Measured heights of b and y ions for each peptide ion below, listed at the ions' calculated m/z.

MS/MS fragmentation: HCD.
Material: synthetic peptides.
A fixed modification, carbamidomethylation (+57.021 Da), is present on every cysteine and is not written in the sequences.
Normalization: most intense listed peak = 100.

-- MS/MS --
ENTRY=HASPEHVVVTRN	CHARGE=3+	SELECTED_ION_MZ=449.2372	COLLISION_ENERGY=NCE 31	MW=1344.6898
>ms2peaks
133.061:7 <y1>
209.103:20 <b2>
296.135:10 <b3>
330.148:100 <b6 2+>
379.683:24 <b7 2+>
390.210:9 <y3>
412.741:10 <y7 2+>
429.217:9 <b8 2+>
477.262:3 <y8 2+>
489.278:29 <y4>
522.231:47 <b5>
525.788:10 <y9 2+>
569.304:11 <y10 2+>
588.346:79 <y5>
604.823:10 <y11 2+>
659.290:15 <b6>
687.415:26 <y6>
824.474:5 <y7>

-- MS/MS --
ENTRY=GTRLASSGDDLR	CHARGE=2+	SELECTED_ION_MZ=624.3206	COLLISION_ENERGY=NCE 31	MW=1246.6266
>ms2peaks
175.119:8 <y1>
288.203:100 <y2>
403.230:8 <y3>
749.342:4 <y7>
820.380:4 <y8>
845.411:12 <b9>
933.464:4 <y9>
960.438:75 <b10>

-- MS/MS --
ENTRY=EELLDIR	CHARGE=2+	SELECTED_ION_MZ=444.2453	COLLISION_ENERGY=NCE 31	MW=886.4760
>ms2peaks
175.119:16 <y1>
258.661:1 <y4 2+>
259.092:11 <b2>
288.203:100 <y2>
372.177:1 <b3>
403.230:45 <y3>
516.314:48 <y4>
629.398:42 <y5>
758.441:2 <y6>

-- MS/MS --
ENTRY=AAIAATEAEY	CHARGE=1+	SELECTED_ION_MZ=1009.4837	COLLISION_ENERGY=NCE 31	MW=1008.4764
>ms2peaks
143.081:20 <b2>
182.081:19 <y1>
256.166:100 <b3>
327.203:93 <b4>
382.161:5 <y3>
398.240:48 <b5>
499.287:22 <b6>
628.330:28 <b7>
699.367:14 <b8>
828.410:13 <b9>

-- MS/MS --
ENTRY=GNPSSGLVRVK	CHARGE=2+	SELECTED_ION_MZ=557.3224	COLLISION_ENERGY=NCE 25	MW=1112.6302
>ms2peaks
147.113:1 <y1>
172.072:5 <b2>
356.156:2 <b4>
402.282:2 <y3>
471.790:100 <y9 2+>
501.351:2 <y4>
528.812:2 <y10 2+>
671.456:6 <y6>
758.488:7 <y7>
845.520:4 <y8>
942.573:8 <y9>
967.532:1 <b10>

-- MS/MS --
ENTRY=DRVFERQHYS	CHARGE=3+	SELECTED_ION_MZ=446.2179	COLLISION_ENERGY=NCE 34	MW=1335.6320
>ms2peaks
106.050:4 <y1>
269.113:12 <y2>
272.135:3 <b2>
371.204:2 <b3>
402.212:17 <b6 2+>
466.241:21 <b7 2+>
518.272:2 <b4>
534.770:100 <b8 2+>
647.315:2 <b5>
931.474:1 <b7>

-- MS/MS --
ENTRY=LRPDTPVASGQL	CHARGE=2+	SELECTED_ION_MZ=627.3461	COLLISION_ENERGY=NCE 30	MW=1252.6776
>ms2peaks
132.102:9 <y1>
260.160:16 <y2>
270.192:19 <b2>
317.182:9 <y3>
340.690:12 <b6 2+>
390.224:14 <b7 2+>
404.214:8 <y4>
425.743:25 <b8 2+>
469.259:17 <b9 2+>
475.251:12 <y5>
482.272:17 <b4>
497.769:6 <b10 2+>
561.799:9 <b11 2+>
570.804:2 <y11 2+>
583.320:34 <b5>
671.372:10 <y7>
779.441:76 <b7>
850.478:100 <b8>
937.510:38 <b9>
984.500:7 <y10>
994.532:37 <b10>
1122.590:12 <b11>

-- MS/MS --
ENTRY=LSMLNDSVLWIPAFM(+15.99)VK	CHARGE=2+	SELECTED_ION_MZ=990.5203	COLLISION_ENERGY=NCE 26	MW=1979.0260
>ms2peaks
201.123:2 <b2>
332.164:7 <b3>
393.217:6 <y3>
445.248:4 <b4>
540.285:4 <y4>
559.291:2 <b5>
611.322:3 <y5>
674.318:5 <b6>
708.375:100 <y6>
761.350:3 <b7>
821.459:33 <y7>
860.418:8 <b8>
973.502:5 <b9>
1007.538:36 <y8>
1120.622:32 <y9>
1159.582:5 <b10>
1219.691:6 <y10>
1272.666:5 <b11>
1306.723:8 <y11>
1421.750:5 <y12>
1535.793:6 <y13>